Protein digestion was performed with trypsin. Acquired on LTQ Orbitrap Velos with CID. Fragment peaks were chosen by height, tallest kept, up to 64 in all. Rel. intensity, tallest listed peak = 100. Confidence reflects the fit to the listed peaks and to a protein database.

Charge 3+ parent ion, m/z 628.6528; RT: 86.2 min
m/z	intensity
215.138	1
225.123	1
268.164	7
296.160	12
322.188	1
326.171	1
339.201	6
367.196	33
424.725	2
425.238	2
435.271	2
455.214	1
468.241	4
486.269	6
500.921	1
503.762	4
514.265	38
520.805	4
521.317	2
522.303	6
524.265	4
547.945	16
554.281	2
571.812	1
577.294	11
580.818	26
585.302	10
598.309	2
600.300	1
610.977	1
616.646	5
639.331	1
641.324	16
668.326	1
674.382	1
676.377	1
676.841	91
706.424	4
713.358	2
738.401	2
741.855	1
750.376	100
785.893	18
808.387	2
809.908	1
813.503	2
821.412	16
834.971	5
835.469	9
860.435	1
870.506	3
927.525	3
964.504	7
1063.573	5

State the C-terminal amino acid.
The residue is arginine (R).

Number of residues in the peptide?
17 residues in total.

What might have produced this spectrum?
ELAAFAQFASDLDKTTR
Conf.: 0.99

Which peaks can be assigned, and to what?
mz,ion
215.138,a2
225.123,b2-H2O
296.160,b3-H2O
367.196,b4-H2O
424.725,y7++
468.241,y8++
503.762,y9++
514.265,b5-H2O
524.265,y14+++
547.945,y15+++
577.294,y10++
585.302,b6-H2O
641.324,y11++
668.326,y12-NH3++
676.841,y12++
713.358,b7-H2O
741.855,y13-NH3++
750.376,y13++
785.893,y14++
821.412,y15++
860.435,b8-H2O